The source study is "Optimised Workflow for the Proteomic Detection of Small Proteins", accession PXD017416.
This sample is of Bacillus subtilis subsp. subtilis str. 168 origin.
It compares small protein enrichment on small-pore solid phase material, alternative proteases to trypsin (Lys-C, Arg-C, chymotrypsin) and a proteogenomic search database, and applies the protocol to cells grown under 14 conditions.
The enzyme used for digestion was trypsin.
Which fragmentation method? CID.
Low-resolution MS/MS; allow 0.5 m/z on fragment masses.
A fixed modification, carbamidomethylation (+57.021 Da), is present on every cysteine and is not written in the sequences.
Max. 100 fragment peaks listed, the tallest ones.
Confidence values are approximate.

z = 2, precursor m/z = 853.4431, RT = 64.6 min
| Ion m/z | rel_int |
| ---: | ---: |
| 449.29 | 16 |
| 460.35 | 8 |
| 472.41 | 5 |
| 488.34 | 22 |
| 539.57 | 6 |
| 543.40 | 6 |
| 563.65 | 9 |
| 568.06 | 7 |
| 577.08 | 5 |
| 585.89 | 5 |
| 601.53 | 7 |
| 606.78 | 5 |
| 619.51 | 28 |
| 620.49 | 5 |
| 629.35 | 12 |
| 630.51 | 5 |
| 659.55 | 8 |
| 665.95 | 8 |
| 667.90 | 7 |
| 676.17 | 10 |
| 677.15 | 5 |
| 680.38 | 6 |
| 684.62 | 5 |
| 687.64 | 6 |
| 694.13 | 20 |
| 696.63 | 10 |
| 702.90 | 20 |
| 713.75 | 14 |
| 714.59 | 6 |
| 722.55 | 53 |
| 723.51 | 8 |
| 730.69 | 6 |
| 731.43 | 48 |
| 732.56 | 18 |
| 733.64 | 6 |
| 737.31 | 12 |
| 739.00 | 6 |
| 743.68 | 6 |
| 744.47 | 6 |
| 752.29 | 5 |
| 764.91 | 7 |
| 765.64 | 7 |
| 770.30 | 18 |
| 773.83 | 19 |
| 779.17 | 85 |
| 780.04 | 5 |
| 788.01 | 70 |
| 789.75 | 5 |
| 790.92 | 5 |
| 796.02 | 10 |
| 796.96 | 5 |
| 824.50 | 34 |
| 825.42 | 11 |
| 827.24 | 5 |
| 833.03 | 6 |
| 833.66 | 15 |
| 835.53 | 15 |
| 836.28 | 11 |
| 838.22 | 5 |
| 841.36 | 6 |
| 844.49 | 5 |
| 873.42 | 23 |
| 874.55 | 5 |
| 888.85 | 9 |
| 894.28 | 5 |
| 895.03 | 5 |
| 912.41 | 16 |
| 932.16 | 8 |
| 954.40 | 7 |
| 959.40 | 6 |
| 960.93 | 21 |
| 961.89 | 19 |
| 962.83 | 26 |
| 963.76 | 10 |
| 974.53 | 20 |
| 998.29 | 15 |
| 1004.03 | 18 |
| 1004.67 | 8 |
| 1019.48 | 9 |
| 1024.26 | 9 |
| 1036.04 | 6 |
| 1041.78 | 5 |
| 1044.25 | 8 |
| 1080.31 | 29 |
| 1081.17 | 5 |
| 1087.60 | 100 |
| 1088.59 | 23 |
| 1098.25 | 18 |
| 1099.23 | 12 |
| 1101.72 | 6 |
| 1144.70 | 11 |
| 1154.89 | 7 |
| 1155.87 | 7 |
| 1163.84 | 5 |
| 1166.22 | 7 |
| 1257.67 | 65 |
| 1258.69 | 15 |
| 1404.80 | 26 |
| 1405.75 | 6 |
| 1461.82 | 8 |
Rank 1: DRAEASNETIGLFGLL
Est. probability: 0.99
Also possible: none in contention
Modified residues: none | Error: +2.0 ppm | Bonds covered: 12 of 15 | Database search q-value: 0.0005 | Source protein: Uncharacterized protein YjlC (yjlC, O34633) | Taxon: Bacillus subtilis | Measured neutral mass: 1704.872 Da | Residues whose order the peaks leave open: R2-E4, S6-N7
Annotated peaks: y4 = 449.29, y6 +GL = 619.51, y7 +I = 732.56, y8 +T = 833.66, y11 +SNE = 1163.84, y15++ = 796.02, b4 = 472.41, b5 +A = 543.40, b7 +SN = 744.47, b8 +E = 873.42, b9 +T = 974.53, b10 +I = 1087.60, b11 +G = 1144.70, b12 +L = 1257.67, b12++ = 629.35, b13 +F = 1404.80, b13++ = 702.90, b14 +G = 1461.82, b14++ = 731.43, b15++ +L = 788.01, y6-H2O = 601.53, b14-H2O++ = 722.55, b15-H2O++ = 779.17, prec-H2O++ = 844.49, y6 isotope = 620.49, y7 isotope = 733.64, b8 isotope = 874.55, b10 isotope = 1088.59, b12 isotope = 1258.69, b13 isotope = 1405.75